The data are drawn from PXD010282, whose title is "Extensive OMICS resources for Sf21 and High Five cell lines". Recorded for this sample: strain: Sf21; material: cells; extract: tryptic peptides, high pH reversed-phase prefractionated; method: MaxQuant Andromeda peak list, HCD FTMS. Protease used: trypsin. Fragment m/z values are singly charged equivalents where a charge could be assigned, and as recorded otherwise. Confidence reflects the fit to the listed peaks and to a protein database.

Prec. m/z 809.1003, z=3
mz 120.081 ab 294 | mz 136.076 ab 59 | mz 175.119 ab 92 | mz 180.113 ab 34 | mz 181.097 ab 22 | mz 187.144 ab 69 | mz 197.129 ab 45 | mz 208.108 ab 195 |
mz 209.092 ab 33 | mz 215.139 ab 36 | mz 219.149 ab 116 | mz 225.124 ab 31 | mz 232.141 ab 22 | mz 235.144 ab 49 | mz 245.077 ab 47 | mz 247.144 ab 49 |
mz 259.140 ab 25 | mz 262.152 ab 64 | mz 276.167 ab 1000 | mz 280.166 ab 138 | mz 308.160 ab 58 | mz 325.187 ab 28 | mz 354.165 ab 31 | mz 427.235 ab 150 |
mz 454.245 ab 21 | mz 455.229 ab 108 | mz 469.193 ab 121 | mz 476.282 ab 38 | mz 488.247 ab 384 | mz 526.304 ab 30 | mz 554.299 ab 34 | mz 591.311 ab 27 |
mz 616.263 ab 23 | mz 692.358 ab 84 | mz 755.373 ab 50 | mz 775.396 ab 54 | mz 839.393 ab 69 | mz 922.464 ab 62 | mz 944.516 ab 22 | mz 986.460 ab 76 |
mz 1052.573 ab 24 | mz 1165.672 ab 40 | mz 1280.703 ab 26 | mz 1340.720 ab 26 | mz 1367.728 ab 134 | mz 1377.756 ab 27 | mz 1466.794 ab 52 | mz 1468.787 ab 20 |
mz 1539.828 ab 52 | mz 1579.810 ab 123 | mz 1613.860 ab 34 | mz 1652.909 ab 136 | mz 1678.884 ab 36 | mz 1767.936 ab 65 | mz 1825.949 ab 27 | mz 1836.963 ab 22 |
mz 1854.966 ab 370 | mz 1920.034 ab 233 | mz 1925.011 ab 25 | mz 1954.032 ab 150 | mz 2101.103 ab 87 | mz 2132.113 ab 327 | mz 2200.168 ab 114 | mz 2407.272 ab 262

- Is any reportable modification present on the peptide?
  No, nothing to report.

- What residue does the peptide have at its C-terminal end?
  Arginine (R).

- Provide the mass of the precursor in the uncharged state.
  The value is 2424.279 Da, the product of (m/z − 1.00728) and 3.

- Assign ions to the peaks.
  * 175.12 = y1
* 276.17 = y2
* 488.25 = y4
* 1340.72 = y12
* 1468.79 = y13
* 1539.83 = y14
* 1652.91 = y15
* 1767.94 = y16
* 1854.97 = y17
* 1954.03 = y18
* 2101.10 = y19
* 2200.17 = y20
* 325.19 = b3
* 259.14 = y2-NH3
* 1836.96 = y17-H2O
* 208.11 = b2-H2O
* 209.09 = b2-NH3
* 308.16 = b3-NH3
* 454.25 = b4-H2O
* 455.23 = b4-NH3
* 554.30 = b5-NH3
* 755.37 = b7-H2O
* 1920.03 = b18-H2O
* 2132.11 = b20-H2O
* 197.13 = internal-PV
* 219.15 = internal-VF-CO
* 247.14 = internal-VF
* 120.08 = imm F

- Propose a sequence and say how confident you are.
  #1 QPVFVSDLAQGILNAIRDPDTR (99%)

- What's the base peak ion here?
  The peak at m/z 276.167 is y2: the last 2 residues (TR), charge 1+.

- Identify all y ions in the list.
  y1, y2, y4, y12, y13, y14, y15, y16, y17, y18, y19 and y20.